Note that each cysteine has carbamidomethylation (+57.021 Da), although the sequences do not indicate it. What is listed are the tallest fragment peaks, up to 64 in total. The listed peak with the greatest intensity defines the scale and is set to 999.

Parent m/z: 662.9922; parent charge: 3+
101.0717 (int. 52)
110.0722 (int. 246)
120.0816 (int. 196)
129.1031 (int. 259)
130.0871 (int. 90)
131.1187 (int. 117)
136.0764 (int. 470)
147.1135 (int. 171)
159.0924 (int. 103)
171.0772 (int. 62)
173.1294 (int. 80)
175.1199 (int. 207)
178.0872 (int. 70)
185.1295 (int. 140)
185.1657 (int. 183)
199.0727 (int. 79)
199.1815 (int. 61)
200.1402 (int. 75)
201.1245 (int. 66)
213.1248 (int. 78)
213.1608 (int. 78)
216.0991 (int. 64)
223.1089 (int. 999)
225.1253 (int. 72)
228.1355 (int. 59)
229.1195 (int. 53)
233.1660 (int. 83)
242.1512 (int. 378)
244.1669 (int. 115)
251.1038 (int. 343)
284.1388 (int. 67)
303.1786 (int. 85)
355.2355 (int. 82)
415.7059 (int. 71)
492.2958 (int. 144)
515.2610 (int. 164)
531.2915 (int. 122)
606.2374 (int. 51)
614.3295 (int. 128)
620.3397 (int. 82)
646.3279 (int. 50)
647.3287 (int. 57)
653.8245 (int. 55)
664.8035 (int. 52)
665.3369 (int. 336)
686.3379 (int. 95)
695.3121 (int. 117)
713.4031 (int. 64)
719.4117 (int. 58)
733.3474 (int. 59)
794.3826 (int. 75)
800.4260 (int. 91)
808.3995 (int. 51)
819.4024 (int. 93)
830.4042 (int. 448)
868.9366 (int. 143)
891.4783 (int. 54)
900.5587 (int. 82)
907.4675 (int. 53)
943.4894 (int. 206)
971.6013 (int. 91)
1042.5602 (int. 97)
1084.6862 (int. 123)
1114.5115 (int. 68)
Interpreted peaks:
a2 223.1089
immonium Y 136.0764
y7 830.4042
b2 251.1038
immonium H 110.0722
y1 175.1199
y8 943.4894
internal-VL-CO 185.1657
y15++ 868.9366
y4 531.2915
y9 1042.5602
y14++ 819.4024
internal-VL 213.1608
internal-LN-CO 200.1402
y7++ 415.7059
internal-VE-CO 201.1245
internal-NT 216.0991
internal-LN 228.1355
y6 733.3474
y11++ 647.3287
internal-VE 229.1195
Possible sequences:
1) SYVENTNHVLPSDLNER [very high, 99%]
Intensity explained: 48%
Bond coverage: 9 of 16
From protein: Nuclear pore protein (CAALFM_C201220WA, A0A1D8PGB0)
Position in protein: 449-465
Neutral mass: 1985.955 Da
Residues the ladder does not order: S1-Y2, E4-T6, N7-H8, S12-D13, L14-E16

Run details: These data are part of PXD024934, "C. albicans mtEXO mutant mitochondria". Biological source: Candida albicans. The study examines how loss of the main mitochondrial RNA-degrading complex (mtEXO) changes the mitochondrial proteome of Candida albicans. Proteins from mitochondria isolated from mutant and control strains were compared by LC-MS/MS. Conditions of this sample: material: isolated mitochondria; extract: FASP trypsin digest. Protease: trypsin. Fragmentation was carried out by HCD, with LTQ Orbitrap Elite as the instrument.